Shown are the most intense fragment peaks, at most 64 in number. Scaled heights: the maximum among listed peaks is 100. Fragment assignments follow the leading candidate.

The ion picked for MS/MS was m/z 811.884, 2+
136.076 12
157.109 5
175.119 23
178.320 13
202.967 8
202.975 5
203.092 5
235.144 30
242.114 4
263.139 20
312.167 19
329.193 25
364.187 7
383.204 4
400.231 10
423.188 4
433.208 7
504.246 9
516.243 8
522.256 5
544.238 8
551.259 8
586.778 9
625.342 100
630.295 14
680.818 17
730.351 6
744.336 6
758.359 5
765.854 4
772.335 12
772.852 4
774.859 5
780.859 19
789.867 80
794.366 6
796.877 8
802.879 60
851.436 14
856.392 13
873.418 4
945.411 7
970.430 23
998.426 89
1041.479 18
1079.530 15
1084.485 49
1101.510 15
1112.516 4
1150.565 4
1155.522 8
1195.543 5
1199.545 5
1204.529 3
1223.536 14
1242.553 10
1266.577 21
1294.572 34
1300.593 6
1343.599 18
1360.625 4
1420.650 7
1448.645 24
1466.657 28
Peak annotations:
136.076	immonium Y
157.109	y1-H2O
175.119	y1
235.144	a2
263.139	b2
312.167	y3-NH3
329.193	y3
364.187	b3
383.204	y4-NH3
400.231	y4
433.208	b4-H2O
504.246	b5-H2O
522.256	b5
551.259	y10++
586.778	y11++
625.342	y6
630.295	y12++
680.818	y13++
730.351	y14++
758.359	y7-H2O
802.879	parent-H2O++
856.392	y8-NH3
873.418	y8
970.430	a9
998.426	b9
1084.485	y10-NH3
1101.510	y10
1155.522	y11-NH3
1195.543	a11
1223.536	b11
1242.553	y12-NH3
1266.577	a12
1294.572	b12
1343.599	y13-NH3
1360.625	y13
1420.650	a14
1448.645	b14
Likeliest peptide: YVTSAPMPEPQAPGR with a sodium ion in place of a proton (+21.982 Da); the site is not settled (prob. 90%)
Precursor neutral mass: 1621.753 Da

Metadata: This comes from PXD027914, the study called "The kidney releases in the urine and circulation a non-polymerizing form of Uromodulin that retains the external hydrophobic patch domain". The material is from Homo sapiens. Sample conditions: method: Orbitrap Fusion Lumos, trypsin digest, EThcD. Enzyme used for proteolysis: trypsin. Which fragmentation method? HCD.